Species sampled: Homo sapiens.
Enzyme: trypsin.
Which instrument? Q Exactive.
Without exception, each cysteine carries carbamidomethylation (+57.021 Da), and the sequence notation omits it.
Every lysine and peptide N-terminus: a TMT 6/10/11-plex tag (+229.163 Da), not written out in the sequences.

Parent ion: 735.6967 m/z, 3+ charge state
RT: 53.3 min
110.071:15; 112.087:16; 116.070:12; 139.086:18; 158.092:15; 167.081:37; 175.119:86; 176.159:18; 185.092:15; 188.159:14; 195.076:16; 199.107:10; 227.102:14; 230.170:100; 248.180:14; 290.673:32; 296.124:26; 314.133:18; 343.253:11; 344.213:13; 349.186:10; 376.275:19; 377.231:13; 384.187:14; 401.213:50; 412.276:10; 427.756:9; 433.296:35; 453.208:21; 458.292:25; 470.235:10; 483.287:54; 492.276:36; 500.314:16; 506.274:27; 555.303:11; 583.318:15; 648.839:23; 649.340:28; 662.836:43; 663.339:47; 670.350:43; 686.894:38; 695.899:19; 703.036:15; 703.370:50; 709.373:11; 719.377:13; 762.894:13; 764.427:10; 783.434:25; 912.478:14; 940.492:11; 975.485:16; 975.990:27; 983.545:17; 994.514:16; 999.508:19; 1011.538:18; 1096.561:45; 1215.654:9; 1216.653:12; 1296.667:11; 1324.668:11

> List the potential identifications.
NRPPSTEPSEISLS(ph)PER
Chance of being right: 99%
Lower-ranked matches: none

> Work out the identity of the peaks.
y1: 175.119
y3: 401.213
b1: 344.213
b2: 500.314
b7: 1011.538
b7++: 506.274
b10: 1324.668
b10++: 662.836
b11++: 719.377
b12++: 762.894
y1-NH3: 158.092
y3-NH3: 384.187
y4-H3PO4: 470.235
y5-H3PO4: 583.318
y6-H3PO4: 670.350
y7-H3PO4: 783.434
y8-H3PO4: 912.478
y9-H3PO4: 999.508
y10-H3PO4: 1096.561
b2-NH3: 483.287
b3-NH3++: 290.673
b5-NH3: 764.427
b7-NH3: 994.514
a7: 983.545
a10: 1296.667
parent-H3PO4+++: 703.036
PS-H2O internal: 167.081
PS internal: 185.092
EP-CO internal: 199.107
EP internal: 227.102
EPS-H2O internal: 296.124
EPS internal: 314.133
immonium R-NH3: 112.087
whole tag: 230.170
b10++ iso1: 663.339

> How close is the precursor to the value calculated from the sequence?
Compared with the calculated m/z (735.6965), the error amounts to +0.2 ppm.

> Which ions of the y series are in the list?
y1 and y3.